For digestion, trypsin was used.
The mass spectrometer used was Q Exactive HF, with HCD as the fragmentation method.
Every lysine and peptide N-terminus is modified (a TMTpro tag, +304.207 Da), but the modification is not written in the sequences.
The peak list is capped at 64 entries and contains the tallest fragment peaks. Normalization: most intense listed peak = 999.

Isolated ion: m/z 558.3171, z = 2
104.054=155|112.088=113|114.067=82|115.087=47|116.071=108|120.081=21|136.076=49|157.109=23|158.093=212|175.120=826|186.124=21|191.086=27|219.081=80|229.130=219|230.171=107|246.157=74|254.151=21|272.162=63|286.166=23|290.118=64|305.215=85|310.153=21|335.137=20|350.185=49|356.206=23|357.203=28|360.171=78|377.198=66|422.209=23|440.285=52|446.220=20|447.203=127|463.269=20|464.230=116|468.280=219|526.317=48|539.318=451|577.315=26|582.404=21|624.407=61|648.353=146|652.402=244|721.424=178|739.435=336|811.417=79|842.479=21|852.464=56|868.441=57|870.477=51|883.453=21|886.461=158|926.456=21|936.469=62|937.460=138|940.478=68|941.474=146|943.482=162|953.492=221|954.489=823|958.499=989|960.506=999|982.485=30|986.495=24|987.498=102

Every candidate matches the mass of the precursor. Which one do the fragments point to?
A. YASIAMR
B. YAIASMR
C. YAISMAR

Selected: C, YAISMAR.

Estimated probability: 0.99
Peak labels:
y1 175.120
y2 246.157
y3 377.198
y4 464.230
y5 577.315
y6 648.353
b1 468.280
b2 539.318
b3 652.402
b4 739.435
b5 870.477
y1-H2O 157.109
y1-NH3 158.093
y2-NH3 229.130
y3-NH3 360.171
y4-H2O 446.220
y4-NH3 447.203
b4-H2O 721.424
b5-H2O 852.464
a1 440.285
a3 624.407
a5 842.479
int. SM-CO 191.086
int. SM 219.081
int. AIS-H2O 254.151
int. AIS 272.162
int. SMA 290.118
imm(M) 104.054
imm(R-NH3) 112.088
imm(Y) 136.076
whole tag 305.215